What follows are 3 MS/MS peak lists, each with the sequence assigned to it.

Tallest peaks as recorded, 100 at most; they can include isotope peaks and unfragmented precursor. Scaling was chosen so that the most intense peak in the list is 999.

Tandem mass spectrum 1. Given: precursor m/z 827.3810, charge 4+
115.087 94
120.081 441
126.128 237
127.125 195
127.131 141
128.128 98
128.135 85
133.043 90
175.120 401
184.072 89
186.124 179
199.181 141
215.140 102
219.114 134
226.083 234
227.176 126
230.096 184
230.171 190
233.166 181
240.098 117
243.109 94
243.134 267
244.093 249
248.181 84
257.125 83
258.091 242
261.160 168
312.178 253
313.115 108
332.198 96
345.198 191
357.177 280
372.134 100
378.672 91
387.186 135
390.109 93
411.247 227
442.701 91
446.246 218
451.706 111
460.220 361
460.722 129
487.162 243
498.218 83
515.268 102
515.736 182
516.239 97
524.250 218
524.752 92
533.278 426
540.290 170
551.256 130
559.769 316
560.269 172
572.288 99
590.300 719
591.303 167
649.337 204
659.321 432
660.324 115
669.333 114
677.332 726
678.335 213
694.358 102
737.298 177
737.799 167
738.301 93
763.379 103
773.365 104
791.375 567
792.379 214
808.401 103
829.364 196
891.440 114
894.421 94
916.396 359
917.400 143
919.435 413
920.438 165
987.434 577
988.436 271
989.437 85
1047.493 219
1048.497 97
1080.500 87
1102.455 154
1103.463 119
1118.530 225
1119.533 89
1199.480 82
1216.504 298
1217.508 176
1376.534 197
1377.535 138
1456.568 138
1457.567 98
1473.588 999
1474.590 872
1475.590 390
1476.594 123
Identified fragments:
120.081 Imm-F
126.128 reporter
127.125 reporter
127.131 reporter
128.128 reporter
128.135 reporter
133.043 Imm-C(cam)
175.120 y_1
199.181 LL-CO internal
215.140 LE-CO internal
219.114 AF internal
226.083 EN-H2O internal
227.176 LL internal
230.096 PC(+57.02)-CO internal
230.171 tag ion
233.166 FL-CO internal
243.109 NQ internal
243.134 LE internal
244.093 EN internal
257.125 QQ internal
258.091 PC(+57.02) internal
261.160 FL internal
312.178 y_2
332.198 AFL internal
345.198 b_1
357.177 LEN internal
372.134 PC(+57.02)N internal
390.109 C(+57.02)NN(+0.98) internal
411.247 y_3
446.246 b_2
487.162 PC(+57.02)NN(+0.98) internal
515.268 b_3-H2O
533.278 b_3
540.290 y_4
572.288 b_4-H2O
590.300 b_4
591.303 b_4 13C
649.337 a_5
659.321 b_5-H2O
660.324 b_5-H2O 13C
669.333 y_5
677.332 b_5
678.335 b_5 13C
737.298 y_12²⁺
737.799 y_12²⁺ 13C
738.301 y_12²⁺ 13C2
763.379 a_6
773.365 b_6-H2O
791.375 b_6
792.379 b_6 13C
829.364 y_6
891.440 a_7
916.396 y_7
917.400 y_7 13C
919.435 b_7
920.438 b_7 13C
987.434 y_8
988.436 y_8 13C
989.437 y_8 13C2
1047.493 b_8
1048.497 b_8 13C
1102.455 y_9
1103.463 y_9 13C
1118.530 b_9
1119.533 b_9 13C
1199.480 y_10-NH3
1216.504 y_10
1217.508 y_10 13C
1376.534 y_11
1377.535 y_11 13C
1456.568 y_12-NH3
1457.567 y_12-NH3 13C
1473.588 y_12
1474.590 y_12 13C
1475.590 y_12 13C2
1476.594 y_12 13C3
Proposed peptides:
1) (+229.16)-N(+0.98)TSGSNQQAFLLENVPC(+57.02)NN(+0.98)ASC(+57.02)EEVHR | fairly confident, 85%
Mods: a TMT 6/10/11-plex tag on the N-terminus, deamidation on N1, carbamidomethylation on C17, deamidation on N19 and carbamidomethylation on C22
Share of listed intensity explained: 84%

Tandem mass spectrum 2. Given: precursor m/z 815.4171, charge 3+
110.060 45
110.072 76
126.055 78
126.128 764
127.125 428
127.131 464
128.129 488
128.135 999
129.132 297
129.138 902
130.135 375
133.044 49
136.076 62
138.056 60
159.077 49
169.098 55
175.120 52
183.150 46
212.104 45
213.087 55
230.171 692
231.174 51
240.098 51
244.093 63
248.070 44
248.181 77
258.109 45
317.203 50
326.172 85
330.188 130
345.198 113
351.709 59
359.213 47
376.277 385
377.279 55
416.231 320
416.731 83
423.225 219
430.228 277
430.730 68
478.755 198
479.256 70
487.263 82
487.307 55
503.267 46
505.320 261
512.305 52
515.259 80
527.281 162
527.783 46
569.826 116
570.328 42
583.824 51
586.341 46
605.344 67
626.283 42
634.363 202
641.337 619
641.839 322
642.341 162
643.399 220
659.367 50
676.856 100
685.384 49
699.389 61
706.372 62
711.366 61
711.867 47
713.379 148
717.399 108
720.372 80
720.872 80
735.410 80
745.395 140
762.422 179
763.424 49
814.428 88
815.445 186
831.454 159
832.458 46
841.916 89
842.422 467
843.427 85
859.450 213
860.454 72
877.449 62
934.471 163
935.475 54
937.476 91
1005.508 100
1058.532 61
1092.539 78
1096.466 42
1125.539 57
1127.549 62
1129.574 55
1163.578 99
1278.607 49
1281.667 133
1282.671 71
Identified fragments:
126.128 reporter
127.125 reporter
127.131 reporter
128.129 reporter
128.135 reporter
129.132 reporter
129.138 reporter
130.135 reporter
159.077 GT internal
230.171 tag ion
231.174 tag ion 13C
240.098 QE-H2O internal
244.093 DQ internal
258.109 QE internal
317.203 a_1
326.172 PLN(+0.98) internal
330.188 b_4²⁺
345.198 b_1
376.277 y_1
377.279 y_1 13C
423.225 PPLN(+0.98) internal
430.228 b_6²⁺
430.730 b_6²⁺ 13C
478.755 b_7²⁺
479.256 b_7²⁺ 13C
487.307 y_2-H2O
503.267 b_3
505.320 y_2
527.281 b_8²⁺
527.783 b_8²⁺ 13C
583.824 b_9²⁺
634.363 y_3
641.337 b_10²⁺
641.839 b_10²⁺ 13C
642.341 b_10²⁺ 13C2
659.367 b_4
676.856 b_11²⁺
711.366 b_12-H2O²⁺
711.867 b_12-H2O²⁺ 13C
713.379 b_5-NH3
720.372 b_12²⁺
720.872 b_12²⁺ 13C
745.395 y_4-NH3
762.422 y_4
763.424 y_4 13C
831.454 a_6
832.458 a_6 13C
841.916 b_15²⁺
842.422 b_6-NH3
843.427 b_6-NH3 13C
859.450 b_6
860.454 b_6 13C
877.449 y_5
934.471 y_6
935.475 y_6 13C
1005.508 y_7
1092.539 y_8
1163.578 y_9
1278.607 y_10
1281.667 b_10
1282.671 b_10 13C
Proposed peptides:
1) (+229.16)-N(+0.98)GTRAEPPLN(+0.98)ASAGDQEEK(+229.16) | confident, 99%
Mods: a TMT 6/10/11-plex tag on the N-terminus, deamidation on N1, deamidation on N10 and a TMT 6/10/11-plex tag on K19
Share of listed intensity explained: 80%

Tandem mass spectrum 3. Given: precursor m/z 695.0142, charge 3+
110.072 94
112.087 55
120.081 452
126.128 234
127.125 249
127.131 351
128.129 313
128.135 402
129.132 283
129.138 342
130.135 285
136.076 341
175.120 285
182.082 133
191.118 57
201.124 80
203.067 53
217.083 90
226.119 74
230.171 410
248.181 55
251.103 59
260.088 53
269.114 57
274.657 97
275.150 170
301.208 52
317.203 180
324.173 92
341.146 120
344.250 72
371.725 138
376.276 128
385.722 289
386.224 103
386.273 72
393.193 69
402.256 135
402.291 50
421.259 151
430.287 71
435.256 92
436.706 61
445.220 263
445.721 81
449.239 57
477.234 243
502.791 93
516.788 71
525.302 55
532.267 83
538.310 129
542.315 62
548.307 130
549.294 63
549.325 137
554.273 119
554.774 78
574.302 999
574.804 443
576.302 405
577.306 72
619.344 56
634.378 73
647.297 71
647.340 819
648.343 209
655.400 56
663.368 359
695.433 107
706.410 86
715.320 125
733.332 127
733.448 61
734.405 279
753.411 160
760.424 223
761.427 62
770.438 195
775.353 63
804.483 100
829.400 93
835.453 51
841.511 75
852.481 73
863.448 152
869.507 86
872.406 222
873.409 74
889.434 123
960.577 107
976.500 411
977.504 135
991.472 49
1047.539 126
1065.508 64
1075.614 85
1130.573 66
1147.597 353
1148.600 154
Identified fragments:
112.087 Imm-R-NH3
120.081 Imm-F
126.128 reporter
127.125 reporter
127.131 reporter
128.129 reporter
128.135 reporter
129.132 reporter
129.138 reporter
130.135 reporter
175.120 y_1
230.171 tag ion
275.150 y_4²⁺
317.203 b_1
341.146 PQN(+0.98) internal
436.706 y_7-NH3²⁺
445.220 y_7²⁺
445.721 y_7²⁺ 13C
449.239 a_2
477.234 b_2
532.267 y_4-NH3
548.307 a_3
549.294 y_4
554.273 y_9²⁺
554.774 y_9²⁺ 13C
576.302 b_3
577.306 b_3 13C
619.344 a_4
647.297 y_5-NH3
647.340 b_4
648.343 b_4 13C
715.320 PQN(+0.98)MSR internal
760.424 b_5
761.427 b_5 13C
775.353 y_6-NH3
872.406 y_7-NH3
873.409 y_7-NH3 13C
889.434 y_7
976.500 b_7
977.504 b_7 13C
1047.539 b_8
Proposed peptides:
1) (+229.16)-SC(+57.02)VAITDAFPQN(+0.98)MSRR | confident, 98%
Mods: a TMT 6/10/11-plex tag on the N-terminus, carbamidomethylation on C2 and deamidation on N12
Share of listed intensity explained: 52%

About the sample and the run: Sample organism: Mus musculus. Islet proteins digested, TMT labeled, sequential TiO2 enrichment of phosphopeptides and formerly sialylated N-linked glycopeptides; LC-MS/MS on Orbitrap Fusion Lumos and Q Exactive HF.